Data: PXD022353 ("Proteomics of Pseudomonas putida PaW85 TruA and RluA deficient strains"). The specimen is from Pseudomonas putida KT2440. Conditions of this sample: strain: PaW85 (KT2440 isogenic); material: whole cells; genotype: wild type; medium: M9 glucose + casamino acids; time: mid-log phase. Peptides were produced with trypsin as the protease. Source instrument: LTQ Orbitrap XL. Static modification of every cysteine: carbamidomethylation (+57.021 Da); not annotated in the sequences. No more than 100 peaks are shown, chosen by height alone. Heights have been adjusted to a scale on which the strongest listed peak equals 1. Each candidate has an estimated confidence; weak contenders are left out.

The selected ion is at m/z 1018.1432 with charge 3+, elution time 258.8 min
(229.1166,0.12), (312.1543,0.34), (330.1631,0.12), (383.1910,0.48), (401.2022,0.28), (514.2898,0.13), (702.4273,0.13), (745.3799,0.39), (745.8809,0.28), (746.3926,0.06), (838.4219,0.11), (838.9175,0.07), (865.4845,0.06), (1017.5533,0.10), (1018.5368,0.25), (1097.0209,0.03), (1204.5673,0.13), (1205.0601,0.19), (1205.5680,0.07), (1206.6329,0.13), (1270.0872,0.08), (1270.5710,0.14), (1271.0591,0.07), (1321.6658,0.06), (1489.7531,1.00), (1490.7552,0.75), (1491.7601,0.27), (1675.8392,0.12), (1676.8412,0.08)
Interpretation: DLTALMTDSQDWWPADFGHYGPLFIR (confidence 90%)
Modifications: none | Molecular formula: C142H198N34O40S | Precursor error: -4.8 ppm | Backbone bonds with an ion: 11 of 25 | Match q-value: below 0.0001 | Source protein: Catalase-peroxidase (katG, Q88GQ0) | Precursor neutral mass: 3051.408 Da
Fragment assignments:
1489.7531 → y13
1490.7552 → y13 iso1
383.1910 → b4-H2O
745.3799 → y13++
312.1543 → b3-H2O
745.8809 → y13++ iso1
401.2022 → b4
1491.7601 → y13 iso2
1205.0601 → y20++ iso1
514.2898 → b5
1206.6329 → y10
702.4273 → y6
1204.5673 → y20++
229.1166 → b2
1675.8392 → y14
330.1631 → b3
838.4219 → y14++
1270.0872 → y21++
1676.8412 → y14 iso1
838.9175 → y14++ iso1
1205.5680 → y20++ iso2
1321.6658 → y11
865.4845 → y7